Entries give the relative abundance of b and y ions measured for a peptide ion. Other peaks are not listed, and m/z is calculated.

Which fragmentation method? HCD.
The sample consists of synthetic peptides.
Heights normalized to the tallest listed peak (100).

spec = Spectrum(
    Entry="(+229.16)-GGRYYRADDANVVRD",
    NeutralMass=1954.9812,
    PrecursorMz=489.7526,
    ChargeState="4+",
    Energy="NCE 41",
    mz=[134.045, 250.661, 287.192, 290.146, 328.186, 332.192, 344.213, 351.865, 389.214, 390.207, 413.724, 428.549, 452.228, 488.283, 490.243, 523.265, 527.293, 538.266, 556.288, 557.273, 584.807, 602.326, 642.320, 673.363, 677.839, 728.844, 734.860, 788.390, 974.454],
    intensity=[3.0, 23.0, 4.0, 22.0, 15.0, 6.0, 9.0, 3.0, 43.0, 100.0, 12.0, 82.0, 9.0, 27.0, 79.0, 11.0, 3.0, 2.0, 7.0, 3.0, 10.0, 22.0, 12.0, 42.0, 7.0, 4.0, 25.0, 17.0, 1.0],
    assignment=["y(1)", "b(3)(2+)", "b(1)", "y(2)", "b(6)(3+)", "b(4)(2+)", "b(2)", "b(7)(3+)", "y(3)", "b(8)(3+)", "b(5)(2+)", "b(9)(3+)", "b(10)(3+)", "y(4)", "b(11)(3+)", "b(12)(3+)", "b(7)(2+)", "y(13)(3+)", "b(13)(3+)", "y(14)(3+)", "b(8)(2+)", "y(5)", "b(9)(2+)", "y(6)", "b(10)(2+)", "y(12)(2+)", "b(11)(2+)", "y(7)", "y(9)"]
)

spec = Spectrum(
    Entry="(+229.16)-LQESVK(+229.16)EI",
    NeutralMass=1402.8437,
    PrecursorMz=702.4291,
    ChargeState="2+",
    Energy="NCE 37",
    mz=[343.254, 471.313, 572.361, 600.355, 618.402, 636.882, 687.387, 717.471, 786.456, 804.503, 933.545, 1061.604],
    intensity=[100.0, 62.0, 86.0, 68.0, 64.0, 100.0, 58.0, 23.0, 51.0, 60.0, 45.0, 70.0],
    assignment=["b(1)", "b(2)", "b(6)(2+)", "b(3)", "y(3)", "b(7)(2+)", "b(4)", "y(4)", "b(5)", "y(5)", "y(6)", "y(7)"]
)

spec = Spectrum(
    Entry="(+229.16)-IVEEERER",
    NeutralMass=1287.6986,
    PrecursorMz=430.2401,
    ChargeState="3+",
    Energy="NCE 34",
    mz=[175.119, 230.635, 295.156, 304.162, 343.254, 359.678, 442.323, 473.733, 557.801, 571.365, 700.408],
    intensity=[58.0, 16.0, 100.0, 15.0, 44.0, 22.0, 38.0, 19.0, 15.0, 35.0, 23.0],
    assignment=["y(1)", "y(3)(2+)", "y(4)(2+)", "y(2)", "b(1)", "y(5)(2+)", "b(2)", "y(7)(2+)", "b(7)(2+)", "b(3)", "b(4)"]
)

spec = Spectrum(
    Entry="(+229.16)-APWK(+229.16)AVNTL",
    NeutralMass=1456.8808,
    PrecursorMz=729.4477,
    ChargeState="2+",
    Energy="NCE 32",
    mz=[233.150, 301.207, 347.193, 398.260, 471.302, 506.821, 556.355, 579.348, 584.339, 613.377, 663.900, 874.556, 941.597, 1012.634, 1060.635, 1111.703, 1157.688],
    intensity=[3.0, 100.0, 2.0, 3.0, 23.0, 34.0, 71.0, 23.0, 5.0, 63.0, 42.0, 8.0, 3.0, 4.0, 3.0, 4.0, 57.0],
    assignment=["y(2)", "b(1)", "y(3)", "b(2)", "b(4)(2+)", "b(5)(2+)", "b(6)(2+)", "y(8)(2+)", "b(3)", "b(7)(2+)", "b(8)(2+)", "y(6)", "b(4)", "b(5)", "y(7)", "b(6)", "y(8)"]
)

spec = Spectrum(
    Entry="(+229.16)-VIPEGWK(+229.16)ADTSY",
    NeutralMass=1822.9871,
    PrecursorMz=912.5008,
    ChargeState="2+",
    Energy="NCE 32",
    mz=[329.239, 442.323, 634.892, 668.418, 670.411, 691.843, 725.440, 727.924, 748.385, 778.448, 821.964, 1099.562, 1156.584, 1285.626, 1382.679, 1495.763],
    intensity=[66.0, 71.0, 12.0, 9.0, 6.0, 8.0, 3.0, 64.0, 3.0, 11.0, 24.0, 4.0, 18.0, 6.0, 100.0, 21.0],
    assignment=["b(1)", "b(2)", "b(7)(2+)", "b(4)", "b(8)(2+)", "y(10)(2+)", "b(5)", "b(9)(2+)", "y(11)(2+)", "b(10)(2+)", "b(11)(2+)", "y(7)", "y(8)", "y(9)", "y(10)", "y(11)"]
)

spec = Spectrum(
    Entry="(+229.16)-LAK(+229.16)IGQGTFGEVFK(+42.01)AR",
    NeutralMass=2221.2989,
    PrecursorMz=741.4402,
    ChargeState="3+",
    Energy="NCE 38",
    mz=[175.119, 246.156, 343.254, 386.278, 414.291, 416.262, 442.820, 471.331, 535.360, 563.330, 563.871, 614.395, 662.398, 687.929, 716.440, 771.549, 780.961, 791.441, 830.495, 848.462, 904.030, 905.015, 940.533, 989.082, 995.531, 1024.601, 1096.579, 1153.600, 1281.659, 1338.680, 1451.764],
    intensity=[100.0, 16.0, 71.0, 59.0, 28.0, 13.0, 40.0, 37.0, 57.0, 22.0, 29.0, 47.0, 35.0, 15.0, 26.0, 11.0, 76.0, 9.0, 42.0, 38.0, 18.0, 23.0, 24.0, 8.0, 23.0, 17.0, 10.0, 26.0, 5.0, 26.0, 10.0],
    assignment=["y(1)", "y(2)", "b(1)", "b(3)(2+)", "b(2)", "y(3)", "b(4)(2+)", "b(5)(2+)", "b(6)(2+)", "y(4)", "b(7)(2+)", "b(8)(2+)", "y(5)", "b(9)(2+)", "b(10)(2+)", "b(3)", "b(11)(2+)", "y(6)", "b(12)(2+)", "y(7)", "b(13)(2+)", "y(14)(2+)", "y(15)(2+)", "b(14)(2+)", "y(8)", "b(15)(2+)", "y(9)", "y(10)", "y(11)", "y(12)", "y(13)"]
)

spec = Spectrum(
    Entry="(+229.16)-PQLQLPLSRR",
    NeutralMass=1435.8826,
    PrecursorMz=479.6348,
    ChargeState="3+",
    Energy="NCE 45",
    mz=[175.119, 314.698, 327.223, 331.220, 418.252, 455.282, 531.336, 568.366, 628.389, 696.424, 741.473, 809.508],
    intensity=[47.0, 9.0, 2.0, 1.0, 3.0, 100.0, 3.0, 43.0, 9.0, 21.0, 2.0, 3.0],
    assignment=["y(1)", "y(5)(2+)", "b(1)", "y(2)", "y(3)", "b(2)", "y(4)", "b(3)", "y(5)", "b(4)", "y(6)", "b(5)"]
)

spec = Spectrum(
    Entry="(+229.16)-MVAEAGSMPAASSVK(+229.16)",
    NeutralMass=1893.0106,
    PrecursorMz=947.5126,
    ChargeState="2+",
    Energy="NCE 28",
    mz=[361.211, 376.276, 444.771, 460.279, 475.344, 531.316, 562.376, 649.408, 660.359, 720.445, 731.396, 788.417, 791.482, 875.449, 888.535, 1006.490, 1019.576, 1106.608, 1163.629, 1174.580, 1234.666, 1245.617, 1332.649, 1363.709, 1419.681, 1434.746, 1518.749, 1533.814],
    intensity=[37.0, 43.0, 1.0, 42.0, 12.0, 29.0, 14.0, 20.0, 47.0, 13.0, 34.0, 16.0, 3.0, 35.0, 100.0, 54.0, 18.0, 10.0, 30.0, 6.0, 23.0, 6.0, 4.0, 13.0, 3.0, 20.0, 5.0, 8.0],
    assignment=["b(1)", "y(1)", "y(7)(2+)", "b(2)", "y(2)", "b(3)", "y(3)", "y(4)", "b(4)", "y(5)", "b(5)", "b(6)", "y(6)", "b(7)", "y(7)", "b(8)", "y(8)", "y(9)", "y(10)", "b(10)", "y(11)", "b(11)", "b(12)", "y(12)", "b(13)", "y(13)", "b(14)", "y(14)"]
)

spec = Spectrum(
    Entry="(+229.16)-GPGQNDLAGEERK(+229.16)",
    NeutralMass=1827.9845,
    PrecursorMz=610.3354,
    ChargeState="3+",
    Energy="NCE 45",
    mz=[266.692, 287.192, 331.213, 376.276, 384.244, 395.735, 424.245, 441.266, 459.764, 516.306, 532.377, 569.324, 573.819, 630.841, 661.419, 683.367, 723.381, 771.907, 798.394, 847.484, 911.478, 918.521, 982.516, 1031.605, 1039.537, 1146.632, 1168.580, 1260.675, 1297.622, 1388.733, 1445.755],
    intensity=[15.0, 66.0, 24.0, 68.0, 5.0, 2.0, 3.0, 47.0, 5.0, 33.0, 9.0, 51.0, 3.0, 2.0, 11.0, 16.0, 5.0, 11.0, 100.0, 14.0, 11.0, 15.0, 7.0, 14.0, 4.0, 6.0, 6.0, 7.0, 6.0, 5.0, 5.0],
    assignment=["y(2)(2+)", "b(1)", "y(3)(2+)", "y(1)", "b(2)", "y(4)(2+)", "y(5)(2+)", "b(3)", "y(6)(2+)", "y(7)(2+)", "y(2)", "b(4)", "y(8)(2+)", "y(9)(2+)", "y(3)", "b(5)", "y(11)(2+)", "y(12)(2+)", "b(6)", "y(5)", "b(7)", "y(6)", "b(8)", "y(7)", "b(9)", "y(8)", "b(10)", "y(9)", "b(11)", "y(10)", "y(11)"]
)